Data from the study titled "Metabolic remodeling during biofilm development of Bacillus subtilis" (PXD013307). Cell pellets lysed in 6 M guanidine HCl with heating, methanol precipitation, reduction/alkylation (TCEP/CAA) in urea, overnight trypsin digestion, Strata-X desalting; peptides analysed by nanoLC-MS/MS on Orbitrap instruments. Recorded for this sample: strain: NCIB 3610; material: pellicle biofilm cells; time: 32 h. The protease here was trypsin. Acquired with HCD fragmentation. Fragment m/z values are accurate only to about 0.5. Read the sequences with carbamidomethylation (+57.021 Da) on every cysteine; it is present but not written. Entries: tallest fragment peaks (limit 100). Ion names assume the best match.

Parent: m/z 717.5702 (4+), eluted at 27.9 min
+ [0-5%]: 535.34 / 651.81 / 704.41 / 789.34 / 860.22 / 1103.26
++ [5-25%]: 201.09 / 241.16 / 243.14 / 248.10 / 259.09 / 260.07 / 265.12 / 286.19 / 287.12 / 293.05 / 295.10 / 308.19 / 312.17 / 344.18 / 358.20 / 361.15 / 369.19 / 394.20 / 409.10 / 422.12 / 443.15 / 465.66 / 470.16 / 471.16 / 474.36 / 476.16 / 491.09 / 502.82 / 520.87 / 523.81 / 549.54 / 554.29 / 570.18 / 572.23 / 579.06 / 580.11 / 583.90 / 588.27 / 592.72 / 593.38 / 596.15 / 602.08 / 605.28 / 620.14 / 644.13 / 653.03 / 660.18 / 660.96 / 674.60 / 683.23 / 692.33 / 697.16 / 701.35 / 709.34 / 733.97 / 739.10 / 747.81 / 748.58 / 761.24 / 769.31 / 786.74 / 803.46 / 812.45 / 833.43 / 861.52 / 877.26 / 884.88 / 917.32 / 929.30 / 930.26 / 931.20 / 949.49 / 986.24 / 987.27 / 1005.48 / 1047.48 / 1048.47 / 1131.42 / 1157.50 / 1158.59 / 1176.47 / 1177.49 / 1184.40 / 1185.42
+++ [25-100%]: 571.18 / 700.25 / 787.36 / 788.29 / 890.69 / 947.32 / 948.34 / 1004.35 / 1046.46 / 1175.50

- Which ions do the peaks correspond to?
  295.10 y2-NH3, 312.17 y2, 369.19 y3, 394.20 y7^2, 470.16 y4, 474.36 y8^2, 523.81 y9^2 or y13^3, 571.18 y5, 572.23 y5 M+1, 683.23 y6-NH3, 700.25 y6, 701.35 y6 M+1, 769.31 y7-H2O, 787.36 y7, 788.29 y7 M+1, 833.43 y14^2, 890.69 y15^2 or y24^3, 929.30 y8-H2O, 947.32 y8, 948.34 y8 M+1, 1046.46 y9, 1047.48 y9 M+1, 1131.42 y20^2, 1157.50 y10-H2O, 1175.50 y10, 1176.47 y10 M+1, 1184.40 b12-H2O

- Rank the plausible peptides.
  VVSGYTGGHTENPTYEEVCSETTGHR, secure